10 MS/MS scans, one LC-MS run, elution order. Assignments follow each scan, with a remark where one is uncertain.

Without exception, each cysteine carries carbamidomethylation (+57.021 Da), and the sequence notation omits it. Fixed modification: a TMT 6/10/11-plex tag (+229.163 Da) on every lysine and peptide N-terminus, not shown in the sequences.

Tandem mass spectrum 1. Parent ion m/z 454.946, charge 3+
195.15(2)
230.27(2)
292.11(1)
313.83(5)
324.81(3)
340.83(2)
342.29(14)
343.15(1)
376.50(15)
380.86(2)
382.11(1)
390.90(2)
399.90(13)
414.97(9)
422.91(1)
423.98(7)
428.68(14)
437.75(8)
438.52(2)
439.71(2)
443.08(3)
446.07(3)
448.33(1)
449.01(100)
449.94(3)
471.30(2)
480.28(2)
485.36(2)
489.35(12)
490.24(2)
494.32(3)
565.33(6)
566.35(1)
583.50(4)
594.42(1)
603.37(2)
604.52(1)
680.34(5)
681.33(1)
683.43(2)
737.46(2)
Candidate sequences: {"VVHN[+0.9840]GHLK": "high"}
Peak annotations: {"489.35": "y2+", "313.83": "y3++", "683.43": "y4+", "342.29": "y4++", "399.90": "y5++", "565.33": "b3+", "680.34": "b4+", "340.83": "b4++", "737.46": "b5+", "437.75": "b6++", "494.32": "b7++", "471.30": "y2-H2O+", "428.68": "b6-H2O++", "485.36": "b7-H2O++", "449.01": "precursor-H2O+++", "490.24": "y2+ isotope", "566.35": "b3+ isotope", "681.33": "b4+ isotope"}

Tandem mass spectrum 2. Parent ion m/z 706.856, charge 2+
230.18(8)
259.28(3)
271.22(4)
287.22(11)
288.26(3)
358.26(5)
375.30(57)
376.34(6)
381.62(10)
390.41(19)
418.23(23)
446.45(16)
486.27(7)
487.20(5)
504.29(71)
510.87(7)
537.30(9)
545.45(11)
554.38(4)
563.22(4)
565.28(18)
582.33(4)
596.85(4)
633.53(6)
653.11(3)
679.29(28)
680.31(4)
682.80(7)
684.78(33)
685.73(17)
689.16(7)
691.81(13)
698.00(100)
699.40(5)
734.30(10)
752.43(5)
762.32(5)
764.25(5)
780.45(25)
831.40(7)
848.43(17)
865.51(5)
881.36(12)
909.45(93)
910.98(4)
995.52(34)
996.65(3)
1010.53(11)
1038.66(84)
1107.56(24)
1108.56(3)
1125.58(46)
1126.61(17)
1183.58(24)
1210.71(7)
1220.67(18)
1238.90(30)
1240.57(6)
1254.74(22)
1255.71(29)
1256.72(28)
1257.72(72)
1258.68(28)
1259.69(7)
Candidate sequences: {"GMFNTEESIR": "high"}
Peak annotations: {"288.26": "y2+", "375.30": "y3+", "504.29": "y4+", "734.30": "y6+", "848.43": "y7+", "995.52": "y8+", "287.22": "b1+", "418.23": "b2+", "565.28": "b3+", "679.29": "b4+", "780.45": "b5+", "909.45": "b6+", "1038.66": "b7+", "1125.58": "b8+", "271.22": "y2-NH3+", "358.26": "y3-NH3+", "486.27": "y4-H2O+", "831.40": "y7-NH3+", "1107.56": "b8-H2O+", "1220.67": "b9-H2O+", "259.28": "a1+", "390.41": "a2+", "537.30": "a3+", "752.43": "a5+", "1010.53": "a7+", "1210.71": "a9+", "698.00": "precursor-H2O++", "376.34": "y3+ isotope", "680.31": "b4+ isotope", "996.65": "y8+ isotope"}

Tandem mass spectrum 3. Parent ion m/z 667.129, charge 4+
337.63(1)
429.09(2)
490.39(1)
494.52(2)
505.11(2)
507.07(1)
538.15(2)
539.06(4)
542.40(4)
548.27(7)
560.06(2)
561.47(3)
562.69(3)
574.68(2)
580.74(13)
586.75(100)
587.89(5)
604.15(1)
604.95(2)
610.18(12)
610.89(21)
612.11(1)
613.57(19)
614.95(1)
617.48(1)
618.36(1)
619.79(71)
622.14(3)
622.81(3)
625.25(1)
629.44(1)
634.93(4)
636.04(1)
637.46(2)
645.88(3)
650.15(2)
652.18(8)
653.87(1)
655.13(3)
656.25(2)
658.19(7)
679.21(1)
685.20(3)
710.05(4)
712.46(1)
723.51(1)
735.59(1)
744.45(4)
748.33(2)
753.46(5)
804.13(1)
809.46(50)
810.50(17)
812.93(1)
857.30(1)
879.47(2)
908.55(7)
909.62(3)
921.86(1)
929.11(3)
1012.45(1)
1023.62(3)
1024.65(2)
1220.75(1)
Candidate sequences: {"KYEELVPTSHN[+0.9840]VPVPIVER": "high"}
Peak annotations: {"613.57": "y5+", "809.46": "y7+", "908.55": "y8+", "1023.62": "y9+", "580.74": "y10++", "505.11": "b4++", "561.47": "b5++", "610.89": "b6++", "710.05": "b8++", "753.46": "b9++", "586.75": "b11+++", "929.11": "b12++", "619.79": "b12+++", "744.45": "b9-H2O++", "810.50": "y7+ isotope", "909.62": "y8+ isotope", "1024.65": "y9+ isotope"}

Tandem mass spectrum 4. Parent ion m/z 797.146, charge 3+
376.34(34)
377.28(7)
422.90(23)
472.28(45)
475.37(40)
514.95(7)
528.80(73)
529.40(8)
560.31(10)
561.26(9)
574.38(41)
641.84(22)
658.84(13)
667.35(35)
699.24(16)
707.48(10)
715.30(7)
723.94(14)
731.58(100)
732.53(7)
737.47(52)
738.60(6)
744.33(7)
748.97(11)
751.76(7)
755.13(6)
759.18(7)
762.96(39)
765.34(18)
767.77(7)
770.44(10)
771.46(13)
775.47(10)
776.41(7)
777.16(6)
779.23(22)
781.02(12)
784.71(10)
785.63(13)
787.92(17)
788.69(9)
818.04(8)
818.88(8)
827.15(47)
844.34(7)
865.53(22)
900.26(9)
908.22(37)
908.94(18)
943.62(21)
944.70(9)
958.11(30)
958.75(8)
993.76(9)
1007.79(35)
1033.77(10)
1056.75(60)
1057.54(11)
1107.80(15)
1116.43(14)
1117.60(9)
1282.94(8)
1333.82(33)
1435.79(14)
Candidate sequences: {"KWAVLPENQQYVVK": "high"}
Peak annotations: {"376.34": "y1+", "475.37": "y2+", "574.38": "y3+", "737.47": "y4+", "865.53": "y5+", "993.76": "y6+", "1107.80": "y7+", "1333.82": "y9+", "667.35": "y9++", "723.94": "y10++", "422.90": "b3++", "943.62": "b4+", "472.28": "b4++", "1056.75": "b5+", "528.80": "b5++", "1282.94": "b7+", "641.84": "b7++", "699.24": "b8++", "762.96": "b9++", "827.15": "b10++", "908.94": "b11++", "958.11": "b12++", "1007.79": "b13++", "818.04": "b10-H2O++", "377.28": "y1+ isotope", "738.60": "y4+ isotope", "944.70": "b4+ isotope"}

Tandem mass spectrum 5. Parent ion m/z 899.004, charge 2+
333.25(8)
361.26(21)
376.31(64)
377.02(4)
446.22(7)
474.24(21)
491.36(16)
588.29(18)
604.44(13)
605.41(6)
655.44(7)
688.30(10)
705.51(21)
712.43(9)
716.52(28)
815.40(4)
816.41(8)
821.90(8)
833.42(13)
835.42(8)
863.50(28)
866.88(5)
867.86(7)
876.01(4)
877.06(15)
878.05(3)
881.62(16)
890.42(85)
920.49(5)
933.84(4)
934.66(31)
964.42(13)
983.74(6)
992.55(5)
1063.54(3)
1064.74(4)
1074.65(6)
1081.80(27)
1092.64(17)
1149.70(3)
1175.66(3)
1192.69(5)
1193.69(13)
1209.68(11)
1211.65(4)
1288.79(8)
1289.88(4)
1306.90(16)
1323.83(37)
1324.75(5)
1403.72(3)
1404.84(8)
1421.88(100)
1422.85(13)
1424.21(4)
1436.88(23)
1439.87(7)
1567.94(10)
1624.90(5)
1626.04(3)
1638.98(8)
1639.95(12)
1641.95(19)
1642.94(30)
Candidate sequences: {"MINQFTQTLDK": "high"}
Peak annotations: {"376.31": "y1+", "491.36": "y2+", "604.44": "y3+", "705.51": "y4+", "833.42": "y5+", "934.66": "y6+", "1081.80": "y7+", "1209.68": "y8+", "1323.83": "y9+", "1436.88": "y10+", "361.26": "b1+", "588.29": "b3+", "716.52": "b4+", "863.50": "b5+", "964.42": "b6+", "1092.64": "b7+", "1193.69": "b8+", "1306.90": "b9+", "1421.88": "b10+", "816.41": "y5-NH3+", "1063.54": "y7-H2O+", "1192.69": "y8-NH3+", "1074.65": "b7-H2O+", "1175.66": "b8-H2O+", "1288.79": "b9-H2O+", "1403.72": "b10-H2O+", "1404.84": "b10-NH3+", "333.25": "a1+", "446.22": "a2+", "474.24": "b2+ or y2-NH3+", "688.30": "a4+ or y4-NH3+", "890.42": "precursor-H2O++", "1324.75": "y9+ isotope", "1422.85": "b10+ isotope"}

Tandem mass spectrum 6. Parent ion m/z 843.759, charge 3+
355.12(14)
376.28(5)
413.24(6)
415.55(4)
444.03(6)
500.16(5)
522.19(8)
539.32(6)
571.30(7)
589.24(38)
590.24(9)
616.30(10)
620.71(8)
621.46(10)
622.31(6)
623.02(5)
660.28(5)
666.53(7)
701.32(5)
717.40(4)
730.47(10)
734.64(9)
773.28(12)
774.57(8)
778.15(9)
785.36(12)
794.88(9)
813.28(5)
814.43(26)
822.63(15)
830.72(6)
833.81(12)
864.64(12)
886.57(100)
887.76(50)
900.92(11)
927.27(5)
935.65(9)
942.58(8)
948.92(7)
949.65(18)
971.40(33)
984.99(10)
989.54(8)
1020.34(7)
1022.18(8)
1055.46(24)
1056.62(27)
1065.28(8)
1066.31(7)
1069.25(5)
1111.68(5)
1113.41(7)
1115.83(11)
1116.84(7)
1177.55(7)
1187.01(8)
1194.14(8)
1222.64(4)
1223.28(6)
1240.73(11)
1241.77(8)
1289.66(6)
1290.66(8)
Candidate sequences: {"ETEALLPQQ[+0.9840]PSPYQGAPSDLSA": "very low", "ETEALLPQ[+0.9840]QPSPYQGAPSDLSA": "very low", "ETEALLPQQPSPYQ[+0.9840]GAPSDLSA": "very low"}
Peak annotations for the first candidate: {"717.40": "y8+", "1289.66": "y13+", "773.28": "b5+", "886.57": "b6+", "1240.73": "b9+", "935.65": "b15++", "971.40": "b16++", "1222.64": "b9-H2O+", "833.81": "b13-H2O++", "589.24": "y6+ or b3+", "887.76": "b6+ isotope", "1241.77": "b9+ isotope"}

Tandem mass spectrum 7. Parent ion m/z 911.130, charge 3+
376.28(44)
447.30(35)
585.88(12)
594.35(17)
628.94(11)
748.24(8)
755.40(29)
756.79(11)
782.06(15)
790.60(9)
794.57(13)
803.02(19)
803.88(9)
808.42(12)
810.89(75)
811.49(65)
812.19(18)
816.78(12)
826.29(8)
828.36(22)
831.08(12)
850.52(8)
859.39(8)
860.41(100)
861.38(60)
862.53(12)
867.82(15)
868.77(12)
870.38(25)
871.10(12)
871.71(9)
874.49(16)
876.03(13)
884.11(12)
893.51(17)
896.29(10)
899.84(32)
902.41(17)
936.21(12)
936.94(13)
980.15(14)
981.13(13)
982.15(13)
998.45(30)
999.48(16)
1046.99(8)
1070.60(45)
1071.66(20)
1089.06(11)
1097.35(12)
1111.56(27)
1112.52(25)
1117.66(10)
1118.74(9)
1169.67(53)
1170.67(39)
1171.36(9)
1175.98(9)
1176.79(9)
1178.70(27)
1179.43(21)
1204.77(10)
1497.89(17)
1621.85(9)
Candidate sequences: {"AEEMGLPIVSSNYLQ[+0.9840]DCFAK": "very low"}
Peak annotations: {"376.28": "y1+", "447.30": "y2+", "594.35": "y3+", "998.45": "y6+", "1111.56": "y7+", "782.06": "y11++", "936.94": "y14++", "860.41": "b6+", "1070.60": "b8+", "1169.67": "b9+", "628.94": "b10++", "810.89": "b13++", "1178.70": "b19++", "861.38": "b6+ isotope", "999.48": "y6+ isotope", "1071.66": "b8+ isotope", "1170.67": "b9+ isotope"}

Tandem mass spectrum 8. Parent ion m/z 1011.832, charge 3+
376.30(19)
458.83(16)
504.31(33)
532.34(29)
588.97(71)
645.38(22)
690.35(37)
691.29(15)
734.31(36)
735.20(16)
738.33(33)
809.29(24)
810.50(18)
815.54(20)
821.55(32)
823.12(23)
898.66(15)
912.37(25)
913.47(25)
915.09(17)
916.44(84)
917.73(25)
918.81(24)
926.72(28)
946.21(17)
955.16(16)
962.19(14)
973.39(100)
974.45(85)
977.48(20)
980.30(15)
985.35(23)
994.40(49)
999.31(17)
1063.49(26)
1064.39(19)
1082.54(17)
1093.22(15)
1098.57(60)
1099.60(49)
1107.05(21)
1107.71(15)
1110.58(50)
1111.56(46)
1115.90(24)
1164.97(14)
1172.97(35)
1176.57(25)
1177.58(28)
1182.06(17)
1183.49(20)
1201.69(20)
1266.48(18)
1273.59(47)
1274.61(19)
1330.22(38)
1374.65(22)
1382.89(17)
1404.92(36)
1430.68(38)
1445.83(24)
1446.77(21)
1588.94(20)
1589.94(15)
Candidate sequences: {"SEWGQVFILDALATYHPADADEAER": "high"}
Peak annotations: {"504.31": "y4+", "690.35": "y6+", "973.39": "y9+", "1110.58": "y10+", "1273.59": "y11+", "1374.65": "y12+", "1445.83": "y13+", "815.54": "y15++", "1201.69": "y22++", "916.44": "b6+", "1063.49": "b7+", "1176.57": "b8+", "588.97": "b8++", "1404.92": "b10+", "1588.94": "b12+", "1330.22": "b22++", "1430.68": "b24++", "821.55": "b13-H2O++", "1172.97": "b19++ or y21++", "691.29": "y6+ isotope", "1064.39": "b7+ isotope", "1274.61": "y11+ isotope", "1446.77": "y13+ isotope", "1589.94": "b12+ isotope"}

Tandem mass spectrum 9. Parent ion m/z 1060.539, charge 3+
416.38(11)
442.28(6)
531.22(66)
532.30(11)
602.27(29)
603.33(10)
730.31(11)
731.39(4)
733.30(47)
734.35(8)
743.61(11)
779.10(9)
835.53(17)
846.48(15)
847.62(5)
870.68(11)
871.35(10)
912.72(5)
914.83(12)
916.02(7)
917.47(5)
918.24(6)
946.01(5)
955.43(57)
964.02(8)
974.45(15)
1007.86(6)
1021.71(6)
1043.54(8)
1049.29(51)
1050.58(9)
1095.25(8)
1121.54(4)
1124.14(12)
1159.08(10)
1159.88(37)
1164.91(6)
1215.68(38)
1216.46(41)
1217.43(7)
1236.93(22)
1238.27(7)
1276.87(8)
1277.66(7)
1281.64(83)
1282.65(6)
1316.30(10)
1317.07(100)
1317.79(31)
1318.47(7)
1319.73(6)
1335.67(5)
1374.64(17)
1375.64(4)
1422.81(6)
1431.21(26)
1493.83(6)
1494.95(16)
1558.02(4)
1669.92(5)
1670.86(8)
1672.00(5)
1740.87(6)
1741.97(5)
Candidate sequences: {"VLPEGECQSANAALASVDFGAIM[+15.9949]ADLQR at M+1": "low", "VLPEGECQSANAALASVDFGAIM[+15.9949]ADLQ[+0.9840]R": "very low"}
Peak annotations for the first candidate: {"416.38": "y3+", "531.22": "y4+", "602.27": "y5+", "442.28": "b2+", "743.61": "b12++", "779.10": "b13++", "1669.92": "b14+", "835.53": "b14++", "1740.87": "b15+", "870.68": "b15++", "914.83": "b16++", "964.02": "b17++", "1021.71": "b18++", "1095.25": "b19++", "1159.08": "b21++", "1215.68": "b22++", "1493.83": "b27-H2O++", "532.30": "y4+ isotope", "603.33": "y5+ isotope", "1741.97": "b15+ isotope"}

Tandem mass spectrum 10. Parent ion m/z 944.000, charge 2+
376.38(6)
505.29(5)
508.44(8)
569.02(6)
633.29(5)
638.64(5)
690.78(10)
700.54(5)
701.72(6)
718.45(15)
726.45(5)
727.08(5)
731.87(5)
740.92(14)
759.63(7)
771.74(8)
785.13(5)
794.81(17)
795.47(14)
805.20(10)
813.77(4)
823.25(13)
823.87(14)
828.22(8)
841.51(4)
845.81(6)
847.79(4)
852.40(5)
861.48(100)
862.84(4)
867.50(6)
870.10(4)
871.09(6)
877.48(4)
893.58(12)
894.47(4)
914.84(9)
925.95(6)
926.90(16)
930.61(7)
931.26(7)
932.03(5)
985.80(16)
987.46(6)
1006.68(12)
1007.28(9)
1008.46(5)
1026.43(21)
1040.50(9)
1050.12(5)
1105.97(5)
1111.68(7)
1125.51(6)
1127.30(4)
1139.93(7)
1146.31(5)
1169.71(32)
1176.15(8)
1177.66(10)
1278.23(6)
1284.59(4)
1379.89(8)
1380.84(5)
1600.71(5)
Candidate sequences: {"GFAQFIM[+15.9949]EPITQIF": "fairly high"}
Peak annotations: {"508.44": "y4+", "718.45": "y6+", "505.29": "b3+", "633.29": "b4+", "893.58": "b6+", "1040.50": "b7+", "1169.71": "b8+", "1379.89": "b10+", "700.54": "y6-H2O+", "894.47": "b6+ isotope", "1380.84": "b10+ isotope"}

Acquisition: The sample material stems from Paratrimastix pyriformis. Differential centrifugation fractions (9 pellets plus cytosol); SP3 trypsin digestion; TMT10plex labelling; pooled and high-pH reversed-phase fractionated into 8 fractions; nanoLC on 50 cm EASY-Spray column, Orbitrap Fusion SPS-MS3. Sample conditions: material: cells; tmt channels: differential centrifugation subcellular fractions (LOPIT). Proteins were proteolysed with trypsin. Acquisition: CID on Orbitrap Fusion. Fragments were measured at unit resolution, so match them within 0.5 m/z.